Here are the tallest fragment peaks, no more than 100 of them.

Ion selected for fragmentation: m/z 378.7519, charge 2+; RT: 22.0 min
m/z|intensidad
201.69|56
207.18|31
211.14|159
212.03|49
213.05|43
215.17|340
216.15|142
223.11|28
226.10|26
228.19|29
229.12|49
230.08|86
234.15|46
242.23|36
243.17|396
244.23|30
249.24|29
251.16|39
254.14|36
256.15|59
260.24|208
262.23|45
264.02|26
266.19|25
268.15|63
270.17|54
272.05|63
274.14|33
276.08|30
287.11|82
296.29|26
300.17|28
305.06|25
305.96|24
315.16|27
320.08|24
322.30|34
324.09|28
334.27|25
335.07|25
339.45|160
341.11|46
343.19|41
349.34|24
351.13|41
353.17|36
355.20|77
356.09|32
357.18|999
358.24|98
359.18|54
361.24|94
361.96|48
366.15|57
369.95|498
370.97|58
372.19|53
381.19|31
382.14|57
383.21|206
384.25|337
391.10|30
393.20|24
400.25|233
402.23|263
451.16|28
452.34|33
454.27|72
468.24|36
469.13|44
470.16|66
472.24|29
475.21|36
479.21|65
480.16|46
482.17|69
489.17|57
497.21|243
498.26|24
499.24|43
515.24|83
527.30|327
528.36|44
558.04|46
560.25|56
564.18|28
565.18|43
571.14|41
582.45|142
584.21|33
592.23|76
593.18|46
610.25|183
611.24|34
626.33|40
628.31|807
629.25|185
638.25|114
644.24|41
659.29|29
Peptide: KTGLPLK, probability 50% or KTGIPLK, probability 50%
Leucine and isoleucine cannot be told apart here.
Assigned peaks, taking the likeliest candidate: {"b2": 230.08, "y2": 260.24, "b3": 287.11, "y3": 357.18, "y3 isotope": 358.24, "precursor-18(2+)": 369.95, "b4-18": 382.14, "b4-17": 383.21, "b4": 400.25, "b5-18": 479.21, "b5": 497.21, "b5 isotope": 498.26, "y5": 527.30, "y5 isotope": 528.36, "b6": 610.25, "y6": 628.31, "y6 isotope": 629.25}

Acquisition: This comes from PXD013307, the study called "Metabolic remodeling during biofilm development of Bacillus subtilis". Organism of origin: Bacillus subtilis subsp. subtilis NCIB 3610 = ATCC 6051 = DSM 10. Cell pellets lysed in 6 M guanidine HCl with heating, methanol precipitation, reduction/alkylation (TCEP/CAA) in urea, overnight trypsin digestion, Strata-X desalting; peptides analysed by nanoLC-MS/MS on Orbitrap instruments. Sample details: strain: NCIB 3610; material: pellicle biofilm cells; time: 28 h. The proteins underwent trypsin digestion. Fragmentation: HCD. The fragment scans are low resolution (about ±0.5 m/z).